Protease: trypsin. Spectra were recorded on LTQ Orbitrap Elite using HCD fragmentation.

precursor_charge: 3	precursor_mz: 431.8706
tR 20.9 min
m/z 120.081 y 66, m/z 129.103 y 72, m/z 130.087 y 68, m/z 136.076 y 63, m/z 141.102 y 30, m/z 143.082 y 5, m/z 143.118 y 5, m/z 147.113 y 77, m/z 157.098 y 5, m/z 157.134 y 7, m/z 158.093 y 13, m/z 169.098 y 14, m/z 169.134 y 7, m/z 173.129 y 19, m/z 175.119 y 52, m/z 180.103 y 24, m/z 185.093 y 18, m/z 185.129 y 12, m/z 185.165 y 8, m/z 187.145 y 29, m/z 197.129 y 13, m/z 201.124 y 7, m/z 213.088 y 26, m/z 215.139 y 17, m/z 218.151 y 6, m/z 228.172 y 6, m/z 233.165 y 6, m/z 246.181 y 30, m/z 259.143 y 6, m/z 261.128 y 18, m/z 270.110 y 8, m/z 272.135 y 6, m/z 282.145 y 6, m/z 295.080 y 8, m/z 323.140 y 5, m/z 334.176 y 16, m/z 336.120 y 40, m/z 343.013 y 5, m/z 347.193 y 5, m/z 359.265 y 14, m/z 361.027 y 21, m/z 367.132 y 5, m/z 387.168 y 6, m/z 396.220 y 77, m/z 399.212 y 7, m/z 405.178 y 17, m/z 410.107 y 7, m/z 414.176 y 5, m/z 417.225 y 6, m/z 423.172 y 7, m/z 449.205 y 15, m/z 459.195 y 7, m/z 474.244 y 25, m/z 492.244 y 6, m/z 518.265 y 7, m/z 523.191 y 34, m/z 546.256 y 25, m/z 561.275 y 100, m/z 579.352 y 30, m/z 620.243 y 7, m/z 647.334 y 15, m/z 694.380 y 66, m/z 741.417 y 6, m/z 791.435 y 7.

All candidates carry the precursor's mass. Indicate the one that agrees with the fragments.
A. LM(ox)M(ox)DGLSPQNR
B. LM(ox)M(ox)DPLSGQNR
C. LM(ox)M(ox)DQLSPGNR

It is B, LM(ox)M(ox)DPLSGQNR. Counting the matched b and y ions gives 4 for A, 7 for B and 3 for C.

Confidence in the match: 99%
Annotation:
mz,ion
158.093,y1-NH3
175.119,y1
197.129,b2-CH4SO
261.128,b2
272.135,y2-NH3
399.212,y3-H2O
417.225,y3
459.195,b4-CH4SO
474.244,y4
523.191,b4
561.275,y5
620.243,b5